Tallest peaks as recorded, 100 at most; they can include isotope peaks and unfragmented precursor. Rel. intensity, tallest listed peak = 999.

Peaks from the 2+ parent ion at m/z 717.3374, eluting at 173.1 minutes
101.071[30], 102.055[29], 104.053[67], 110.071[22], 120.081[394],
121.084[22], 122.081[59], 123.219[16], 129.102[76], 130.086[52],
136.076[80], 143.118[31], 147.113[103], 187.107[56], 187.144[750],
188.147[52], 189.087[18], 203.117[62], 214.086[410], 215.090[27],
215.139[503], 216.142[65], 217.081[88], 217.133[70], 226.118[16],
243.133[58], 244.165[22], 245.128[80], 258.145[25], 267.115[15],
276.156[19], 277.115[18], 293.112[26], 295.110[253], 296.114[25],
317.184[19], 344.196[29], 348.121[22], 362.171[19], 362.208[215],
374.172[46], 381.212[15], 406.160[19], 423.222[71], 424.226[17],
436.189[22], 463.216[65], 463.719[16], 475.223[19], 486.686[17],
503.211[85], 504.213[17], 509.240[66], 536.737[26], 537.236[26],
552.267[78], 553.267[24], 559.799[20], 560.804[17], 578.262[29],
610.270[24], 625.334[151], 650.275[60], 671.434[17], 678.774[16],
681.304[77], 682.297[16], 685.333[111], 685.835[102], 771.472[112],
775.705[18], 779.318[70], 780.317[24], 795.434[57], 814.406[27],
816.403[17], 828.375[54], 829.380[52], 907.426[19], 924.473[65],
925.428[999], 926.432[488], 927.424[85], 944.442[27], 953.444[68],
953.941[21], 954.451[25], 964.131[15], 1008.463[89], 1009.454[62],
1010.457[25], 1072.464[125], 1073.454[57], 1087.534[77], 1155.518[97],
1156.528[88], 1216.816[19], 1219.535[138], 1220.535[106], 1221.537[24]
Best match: TLFM(ox)PFEEFEK
Certainty: firm
Close rivals: n/a
Modifications: oxidation on M4; Formula: C68H96N12O20S; Monoisotopic mass: 1432.6585 Da; Error: +1.2 ppm; Explained intensity: 71%; Bond coverage: 9 of 10; Organism: Homo sapiens; Residues whose order the peaks leave open: T1-L2
Matched peaks: 102.055 imm. E, 104.053 imm. M, 120.081 imm. F, 121.084 imm. F isotope, 129.102 y1-H2O, 130.086 y1-NH3, 147.113 y1, 187.144 a2, 188.147 a2 isotope, 215.139 b2, 216.142 b2 isotope, 217.133 internal PF-CO, 245.128 internal PF, 258.145 y2-H2O, 267.115 internal FM(ox)-CO, 276.156 y2, 277.115 internal FE, 295.110 internal FM(ox), 296.114 internal FM(ox) isotope, 344.196 b3-H2O, 362.208 b3, 374.172 internal PFE, 406.160 internal FEE, 423.222 y3, 424.226 y3 isotope, 463.216 y7 2+, 463.719 y7 2+ isotope, 503.211 internal PFEE, 504.213 internal PFEE isotope, 509.240 b4, 536.737 y8 2+, 537.236 y8 2+ isotope, 552.267 y4, 553.267 y4 isotope, 610.270 y9 2+, 681.304 y5, 685.333 precursor-CH4SO 2+, 685.835 precursor-CH4SO 2+ isotope, 779.318 internal PFEEFE, 780.317 internal PFEEFE isotope, 828.375 y6, 829.380 y6 isotope, 907.426 y7-H2O, 925.428 y7, 926.432 y7 isotope, 1008.463 y8-CH4SO, 1072.464 y8, 1219.535 y9, 1220.535 y9 isotope, 1221.537 y9 2nd isotope
Probable co-eluting peptide: TDMYEGLPFFSK, charge 2, m/z 717.83; its peaks: 217.081 b2, 348.121 b3, 381.212 y3, 625.334 y5, 795.434 y7

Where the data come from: Sample species: Homo sapiens. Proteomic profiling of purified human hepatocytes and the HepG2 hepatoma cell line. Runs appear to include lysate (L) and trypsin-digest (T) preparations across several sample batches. Sample conditions: method: Q Exactive, LC-MS/MS. The peptide ions were fragmented by HCD.